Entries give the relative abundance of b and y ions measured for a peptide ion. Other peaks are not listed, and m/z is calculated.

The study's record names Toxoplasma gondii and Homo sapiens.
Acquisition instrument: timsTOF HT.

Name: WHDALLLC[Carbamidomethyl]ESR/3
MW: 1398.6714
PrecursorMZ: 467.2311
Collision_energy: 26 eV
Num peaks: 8
262.151 782 y2
391.194 899 y3
439.172 533 b3
510.210 483 b4
551.224 733 y4
623.294 999 b5
736.378 833 b6
777.392 483 y6

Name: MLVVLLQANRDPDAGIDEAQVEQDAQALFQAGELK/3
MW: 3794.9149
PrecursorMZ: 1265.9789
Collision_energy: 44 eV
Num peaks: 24
446.261 533 y4
517.298 733 y5
556.353 366 b5
645.357 833 y6
669.437 544 b6
792.425 466 y7
853.967 999 b16^2
905.509 400 y8
976.546 333 y9
1075.549 411 b20^2
1102.047 389 y20^2
1104.605 444 y10
1125.083 544 b21^2
1130.558 488 y21^2
1138.677 666 b10
1166.077 422 y22^2
1253.634 733 b23^2
1272.117 411 y24^2
1290.669 444 y12
1329.630 488 y25^2
1464.702 533 y27^2
1502.756 366 b28^2
1640.319 455 b30^2
1646.838 411 y15

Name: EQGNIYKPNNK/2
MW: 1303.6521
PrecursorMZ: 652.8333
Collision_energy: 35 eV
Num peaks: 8
472.251 898 y4
600.346 658 y5
705.320 367 b6
763.410 303 y6
833.415 417 b7
876.494 354 y7
990.537 607 y8
1047.558 999 y9

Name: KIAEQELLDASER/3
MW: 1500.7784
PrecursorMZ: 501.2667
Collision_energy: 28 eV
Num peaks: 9
313.223 535 b3
391.194 624 y3
442.266 410 b4
462.231 660 y4
570.325 624 b5
577.258 892 y5
690.342 999 y6
699.367 803 b6
812.451 820 b7

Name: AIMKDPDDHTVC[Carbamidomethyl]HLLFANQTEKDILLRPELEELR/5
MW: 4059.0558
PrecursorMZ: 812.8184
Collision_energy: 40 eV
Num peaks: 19
288.203 506 y2
417.246 430 y3
512.232 379 b9^2
559.291 999 b5
577.830 417 y9^2
634.372 480 y10^2
690.914 557 y11^2
748.428 809 y12^2
812.475 480 y13^2
873.919 493 b15^2
876.996 557 y14^2
885.468 531 y7
927.520 835 y15^2
947.453 367 b16^2
1048.571 291 y17^2
1084.089 443 y18^2
1124.504 392 b10
1214.166 594 y20^2
1340.628 379 b23^2

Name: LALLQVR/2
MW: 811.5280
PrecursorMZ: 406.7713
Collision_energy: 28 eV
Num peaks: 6
274.187 306 y2
298.213 270 b3
402.246 379 y3
515.330 408 y4
628.414 999 y5
699.451 759 y6

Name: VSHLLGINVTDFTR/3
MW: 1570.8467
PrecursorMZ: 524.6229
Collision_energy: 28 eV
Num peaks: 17
324.167 422 b3
369.693 255 y6^2
417.745 266 b8^2
423.235 361 y3
437.251 289 b4
467.279 377 b9^2
538.262 999 y4
550.335 394 b5
607.356 261 b6
639.310 638 y5
699.375 233 b13^2
720.440 527 b7
738.378 250 y6
834.483 605 b8
852.421 255 y7
933.552 233 b9
1022.527 189 y9

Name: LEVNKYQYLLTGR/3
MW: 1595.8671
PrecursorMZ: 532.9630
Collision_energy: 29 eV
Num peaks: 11
243.134 774 b2
333.188 450 y3
446.272 788 y4
559.356 689 y5
571.322 999 y9^2
628.343 619 y10^2
677.878 506 y11^2
722.420 450 y6
742.399 464 y12^2
747.404 520 b6
850.478 464 y7

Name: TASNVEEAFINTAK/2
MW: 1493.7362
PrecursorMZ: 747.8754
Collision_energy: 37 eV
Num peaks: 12
260.124 540 b3
374.167 470 b4
433.241 388 y4
473.235 470 b5
546.325 999 y5
693.393 435 y6
764.430 435 y7
802.358 517 b8
893.473 411 y8
1022.515 364 y9
1121.584 435 y10
1322.659 494 y12

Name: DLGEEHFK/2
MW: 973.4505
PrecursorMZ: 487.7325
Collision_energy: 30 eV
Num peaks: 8
229.118 264 b2
286.140 148 b3
294.181 143 y2
415.182 264 b4
431.240 365 y3
560.283 217 y4
689.325 127 y5
746.347 999 y6

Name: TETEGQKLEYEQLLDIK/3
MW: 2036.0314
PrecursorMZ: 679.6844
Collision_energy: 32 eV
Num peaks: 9
332.145 447 b3
461.188 999 b4
601.392 403 y5
729.451 656 y6
775.373 522 b13^2
788.933 835 y13^2
903.978 656 y15^2
1021.556 447 y8
1150.599 462 y9